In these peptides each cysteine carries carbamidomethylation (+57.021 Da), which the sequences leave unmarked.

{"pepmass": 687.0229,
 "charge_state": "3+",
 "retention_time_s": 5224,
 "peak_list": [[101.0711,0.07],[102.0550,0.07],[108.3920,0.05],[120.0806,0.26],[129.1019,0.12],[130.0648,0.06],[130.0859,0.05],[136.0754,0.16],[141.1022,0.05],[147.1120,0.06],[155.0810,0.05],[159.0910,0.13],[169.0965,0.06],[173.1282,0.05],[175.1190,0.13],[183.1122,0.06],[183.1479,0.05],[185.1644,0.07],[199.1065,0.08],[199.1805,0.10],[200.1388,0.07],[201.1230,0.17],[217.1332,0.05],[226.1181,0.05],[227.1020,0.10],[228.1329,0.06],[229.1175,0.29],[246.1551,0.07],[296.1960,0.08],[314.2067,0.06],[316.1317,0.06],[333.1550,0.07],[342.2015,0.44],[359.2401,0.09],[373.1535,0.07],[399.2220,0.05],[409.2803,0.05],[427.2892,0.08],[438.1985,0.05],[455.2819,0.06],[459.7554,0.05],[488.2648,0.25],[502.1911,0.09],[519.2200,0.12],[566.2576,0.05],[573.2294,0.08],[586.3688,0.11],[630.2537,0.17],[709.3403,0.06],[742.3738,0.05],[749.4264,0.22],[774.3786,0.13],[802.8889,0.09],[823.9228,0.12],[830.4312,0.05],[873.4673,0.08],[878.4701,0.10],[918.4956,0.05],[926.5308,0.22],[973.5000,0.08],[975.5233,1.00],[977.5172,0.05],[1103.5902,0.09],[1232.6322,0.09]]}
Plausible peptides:
* LDLIGPAM[Oxidation]EQPEYNLLAR (prob. 0.99)
Chemical formula: C91H147N23O29S
Precursor error: +0.6 ppm
Matched intensity: 64%
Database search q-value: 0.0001
Protein: Probable voltage-gated potassium channel subunit beta (AXG93_4102s1030, A0A176VXZ8)
Order not shown by the fragments: L1-D2, P6-M8, N14-L15
Interpreted peaks:
975.5233	y(8)
342.2015	b(3)
229.1175	b(2)
488.2648	y(8)^2+
749.4264	y(6)
201.1230	a(2)
136.0754	immonium Y
175.1190	y(1)
774.3786	y(13)^2+
586.3688	y(5)
227.1020	internal-PE
878.4701	y(7)
802.8889	y(14)^2+
1232.6322	y(10)
359.2401	y(3)
1103.5902	y(9)
199.1065	internal-PE-CO
427.2892	a(4)
573.2294	internal-PAM[Oxidation]EQ
102.0550	immonium E
373.1535	internal-GPAM[Oxidation]
246.1551	y(2)
200.1388	internal-NL-CO
101.0711	immonium Q
455.2819	b(4)
228.1329	internal-NL
169.0965	internal-PA
314.2067	a(3)
316.1317	internal-PAM[Oxidation]
399.2220	internal-DLIG
155.0810	internal-GP
226.1181	internal-QP
742.3738	y(13)-CH4SO^2+
141.1022	internal-PA-CO

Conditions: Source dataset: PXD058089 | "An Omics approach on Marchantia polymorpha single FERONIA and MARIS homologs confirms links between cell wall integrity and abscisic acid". The sample material stems from Marchantia polymorpha. The sample: run type: fraction series; material: thallus with rhizoids; pooled conditions: Tak-1, Tak-2, Mpfer-1, Mpmri-1; extract: strong cation exchange fractionation; fraction: SCX fraction 7. Enzyme: trypsin. MS2 spectra: HCD, acquired on Q Exactive Plus.